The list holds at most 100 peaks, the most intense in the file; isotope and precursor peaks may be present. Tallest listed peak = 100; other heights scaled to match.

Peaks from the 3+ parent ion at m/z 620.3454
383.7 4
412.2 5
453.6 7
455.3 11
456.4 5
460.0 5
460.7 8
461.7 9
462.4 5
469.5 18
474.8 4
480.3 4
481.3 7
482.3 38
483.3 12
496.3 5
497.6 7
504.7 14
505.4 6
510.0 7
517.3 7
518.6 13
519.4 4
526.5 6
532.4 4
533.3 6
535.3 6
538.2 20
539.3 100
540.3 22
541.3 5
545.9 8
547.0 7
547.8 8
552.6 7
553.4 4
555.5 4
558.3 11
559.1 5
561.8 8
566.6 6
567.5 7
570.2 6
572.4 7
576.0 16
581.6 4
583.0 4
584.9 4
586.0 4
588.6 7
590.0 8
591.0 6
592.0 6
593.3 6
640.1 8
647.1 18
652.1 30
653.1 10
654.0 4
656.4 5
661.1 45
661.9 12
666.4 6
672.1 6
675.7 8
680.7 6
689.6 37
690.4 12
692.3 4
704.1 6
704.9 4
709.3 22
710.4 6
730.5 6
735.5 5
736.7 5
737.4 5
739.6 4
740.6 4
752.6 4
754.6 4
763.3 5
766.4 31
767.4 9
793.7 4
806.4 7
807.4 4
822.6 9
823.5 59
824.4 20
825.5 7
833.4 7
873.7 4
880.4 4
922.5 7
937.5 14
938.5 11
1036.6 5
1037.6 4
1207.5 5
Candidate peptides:
* APHNGFLSLVGGGLGPVTR[Label:13C(6)15N(4)] (confidence 0.99)
Modified residues: a heavy SILAC label on R19
Monoisotopic mass: 1858.0089 Da
Cleavages seen: 7 of 18
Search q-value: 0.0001
Precursor neutral mass: 1858.014 Da
Order taken from the database: A1-L7, S8-L9, G13-L14, P16-R19
Peak assignments: 539.3 y5; 823.5 y9; 661.1 b14++; 482.3 y4; 689.6 b15++; 766.4 y8; 652.1 b14-H2O++; 540.3 y5 isotope; 709.3 y7 or a7; 538.2 b11-H2O++; 469.5 b9++; 576.0 b12++; 937.5 b9; 518.6 y11++ or b10++; 483.3 y4 isotope; 938.5 b9 isotope; 767.4 y8 isotope; 461.7 y10++; 561.8 y12++; 922.5 y10; 737.4 b7; 1036.6 b10

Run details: The sample material stems from Homo sapiens. Conditions of this sample: strain: RPE-1; material: cell lysate; extract: GFP nanotrap immunoprecipitation; silac channels: GFP (light), GFP-SNX3 (medium), GFP-SNX12 (heavy). Digestion protease: trypsin. The spectra come from LTQ Orbitrap Velos, and fragmentation was by CID. The fragment scans are low resolution (about ±0.5 m/z).